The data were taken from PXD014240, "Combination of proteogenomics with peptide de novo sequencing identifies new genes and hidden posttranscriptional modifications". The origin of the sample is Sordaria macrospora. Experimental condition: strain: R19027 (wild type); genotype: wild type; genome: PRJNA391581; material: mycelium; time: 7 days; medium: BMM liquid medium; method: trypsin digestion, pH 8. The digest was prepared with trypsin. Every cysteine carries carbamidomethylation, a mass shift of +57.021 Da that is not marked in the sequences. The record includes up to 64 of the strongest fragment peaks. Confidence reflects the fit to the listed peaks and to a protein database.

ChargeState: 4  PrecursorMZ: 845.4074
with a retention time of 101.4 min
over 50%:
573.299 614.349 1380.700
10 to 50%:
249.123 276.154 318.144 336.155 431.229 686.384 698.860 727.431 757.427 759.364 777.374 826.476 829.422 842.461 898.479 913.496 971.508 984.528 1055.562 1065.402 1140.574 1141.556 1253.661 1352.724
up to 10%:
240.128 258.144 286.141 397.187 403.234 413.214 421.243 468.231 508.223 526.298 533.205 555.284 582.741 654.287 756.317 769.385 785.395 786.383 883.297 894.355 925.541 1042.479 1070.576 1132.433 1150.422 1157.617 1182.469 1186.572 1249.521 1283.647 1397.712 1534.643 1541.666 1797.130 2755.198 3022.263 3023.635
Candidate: TFSLPPSVM(ox)EDCSFVGVEPPMAAADIPAAVEK
Est. probability: 0.70
Alternative assignments: TFSLPPSVMEDCSFVGVEPPM(ox)AAADIPAAVEK (prob. 0.20)
These differ only in where the modification sits.
Peaks accounted for for the first candidate:
249.123 → b2
258.144 → y2-H2O
276.154 → y2
286.141 → internal GVE
318.144 → b3-H2O
336.155 → b3
397.187 → internal PPMA
403.234 → internal FVGV
413.214 → y8-NH3²⁺
431.229 → b4-H2O
614.349 → y6
727.431 → y7
842.461 → y8
913.496 → y9
984.528 → y10
1055.562 → y11
1283.647 → y13
1380.700 → y14
Probable second peptide in the scan: M(ox)PCAEDYLSVVLNQLCVLHEK (3+), giving y4 526.298, y6 785.395, b7 883.297, y7 898.479, y9 1140.574, b10 1182.469, y10 1253.661, y11 1352.724